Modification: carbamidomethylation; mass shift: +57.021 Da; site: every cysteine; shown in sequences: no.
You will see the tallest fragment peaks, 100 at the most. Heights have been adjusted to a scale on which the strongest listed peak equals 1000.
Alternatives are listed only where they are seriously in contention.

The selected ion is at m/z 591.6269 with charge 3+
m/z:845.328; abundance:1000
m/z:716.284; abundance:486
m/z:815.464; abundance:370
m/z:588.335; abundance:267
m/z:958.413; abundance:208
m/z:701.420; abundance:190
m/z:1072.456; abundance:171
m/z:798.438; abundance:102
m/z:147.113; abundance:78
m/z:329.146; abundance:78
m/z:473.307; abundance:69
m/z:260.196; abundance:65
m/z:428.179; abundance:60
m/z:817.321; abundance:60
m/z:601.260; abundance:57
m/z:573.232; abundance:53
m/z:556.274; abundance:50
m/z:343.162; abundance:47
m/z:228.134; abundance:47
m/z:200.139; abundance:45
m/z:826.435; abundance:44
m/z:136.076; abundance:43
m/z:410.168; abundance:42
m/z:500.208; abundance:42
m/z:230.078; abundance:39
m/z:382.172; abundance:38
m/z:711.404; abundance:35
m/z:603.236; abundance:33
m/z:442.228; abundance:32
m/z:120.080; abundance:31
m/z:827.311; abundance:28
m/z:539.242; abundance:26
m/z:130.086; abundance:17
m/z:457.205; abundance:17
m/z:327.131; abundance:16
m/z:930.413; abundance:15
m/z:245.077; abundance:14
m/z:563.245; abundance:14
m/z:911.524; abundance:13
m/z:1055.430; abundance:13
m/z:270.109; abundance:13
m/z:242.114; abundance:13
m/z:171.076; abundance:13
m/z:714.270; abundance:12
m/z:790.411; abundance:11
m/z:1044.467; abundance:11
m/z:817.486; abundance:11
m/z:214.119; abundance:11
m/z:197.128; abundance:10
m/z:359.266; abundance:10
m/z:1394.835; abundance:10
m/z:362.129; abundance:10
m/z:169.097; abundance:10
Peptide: [Acetyl]-ADRDTDELNIDNVIK (99%)
Chemical formula: C73H121N21O30 | Calculated monoisotopic mass: 1771.8588 Da | Bonds covered: 11 of 14 | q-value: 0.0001 | Residues the ladder does not order: A1-D4
Marked peaks:
845.328 b7
716.284 b6
815.464 y7
588.335 y5
958.413 b8
701.420 y6
1072.456 b9
798.438 y7-NH3
147.113 y1
329.146 internal DNV
473.307 y4
260.196 y2
601.260 b5
343.162 internal NID
228.134 internal LN
200.139 internal LN-CO
500.208 b4
230.078 internal DN
442.228 internal IDNV
827.311 b7-H2O
130.086 y1-NH3
457.205 internal NIDN
930.413 a8
245.077 internal DE
911.524 y8-NH3
1055.430 b9-NH3
1044.467 a9
214.119 internal NV
359.266 y3

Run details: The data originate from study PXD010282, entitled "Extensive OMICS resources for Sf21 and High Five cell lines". Species listed for the study: Spodoptera frugiperda and Trichoplusia ni. Experimental condition: strain: High Five; material: cells; extract: tryptic peptides, high pH reversed-phase prefractionated; method: MaxQuant Andromeda peak list, HCD FTMS. Cleavage enzyme: trypsin. Fragments with a clear isotope pattern were recalculated as singly charged ions.